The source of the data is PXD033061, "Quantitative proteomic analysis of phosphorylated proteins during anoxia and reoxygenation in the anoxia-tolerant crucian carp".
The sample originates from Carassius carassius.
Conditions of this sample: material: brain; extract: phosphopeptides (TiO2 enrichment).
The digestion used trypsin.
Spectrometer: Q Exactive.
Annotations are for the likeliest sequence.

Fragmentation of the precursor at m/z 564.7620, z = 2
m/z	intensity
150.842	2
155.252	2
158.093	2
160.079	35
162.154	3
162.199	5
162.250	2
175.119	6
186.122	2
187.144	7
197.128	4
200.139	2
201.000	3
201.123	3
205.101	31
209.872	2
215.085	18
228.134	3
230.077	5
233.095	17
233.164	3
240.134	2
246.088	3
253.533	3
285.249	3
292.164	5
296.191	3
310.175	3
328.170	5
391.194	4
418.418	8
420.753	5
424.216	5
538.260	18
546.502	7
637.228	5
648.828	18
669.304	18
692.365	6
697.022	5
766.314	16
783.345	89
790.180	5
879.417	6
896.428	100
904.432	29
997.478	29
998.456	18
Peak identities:
310.175  y2 +YK
424.216  y3 +N
538.260  y4 +N
669.304  y5 +M
783.345  y6 +N
896.428  y7 +L
997.478  y8 +T
233.095  b2 +MT
292.164  y2-H2O
766.314  y6-NH3
215.085  b2-H2O
328.170  b3-H2O
205.101  a2
200.139  int LN-CO
228.134  int LN
246.088  int NM
Match: MTLNMNNYK
How sure: almost certain
Elemental formula: C47H77N13O15S2 | Error: -0.8 ppm | Explained intensity: 63% | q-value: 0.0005 | Precursor neutral mass: 1127.509 Da